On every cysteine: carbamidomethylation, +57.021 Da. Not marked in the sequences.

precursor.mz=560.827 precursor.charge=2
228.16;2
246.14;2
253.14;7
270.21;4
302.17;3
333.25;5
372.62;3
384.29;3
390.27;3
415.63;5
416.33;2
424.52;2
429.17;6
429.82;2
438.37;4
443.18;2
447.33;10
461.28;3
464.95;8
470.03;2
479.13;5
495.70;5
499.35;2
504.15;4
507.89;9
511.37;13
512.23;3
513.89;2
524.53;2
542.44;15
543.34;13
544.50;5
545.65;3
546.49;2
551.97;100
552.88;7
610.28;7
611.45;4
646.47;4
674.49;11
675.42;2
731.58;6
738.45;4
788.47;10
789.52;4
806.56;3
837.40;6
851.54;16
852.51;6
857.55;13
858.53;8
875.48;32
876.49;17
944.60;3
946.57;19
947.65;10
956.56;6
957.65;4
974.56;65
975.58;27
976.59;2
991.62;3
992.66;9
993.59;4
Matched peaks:
ion	m/z
y2 +VK	246.14
y3 +S	333.25
y4 +G	390.27
y5 +G	447.33
y6 +Y	610.28
y7 +Q	738.45
y8 +I	851.54
b2 +LR	270.21
b4 +IQ	511.37
b5 +Y	674.49
b6 +G	731.58
b7 +G	788.47
b8 +S	875.48
b9 +V	974.56
y2-H2O	228.16
b2-NH3	253.14
b8-H2O	857.55
b9-H2O	956.56
a5	646.47
a9	946.57
parent-H2O++	551.97
b4 13C	512.23
y6 13C	611.45
b5 13C	675.42
b7 13C	789.52
y8 13C	852.51
b8 13C	876.49
b9 13C	975.58
Leading candidate: LRIQYGGSVK
Confidence: almost certain
Formula: C50H85N15O14
Theoretical neutral mass: 1119.6400 Da
Bond coverage: 8 of 9
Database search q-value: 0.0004
Measured neutral mass: 1119.639 Da
Order not shown by the fragments: L1-R2

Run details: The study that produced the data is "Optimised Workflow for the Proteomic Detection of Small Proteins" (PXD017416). The sample was obtained from Bacillus subtilis subsp. subtilis str. 168. Conditions of this sample: strain: 168 trp+; material: cells (intracellular proteins); extract: Lys-C digest; method: LTQ Orbitrap Elite, CID. Ions fragmented via CID. The fragment scans are low resolution (about ±0.5 m/z).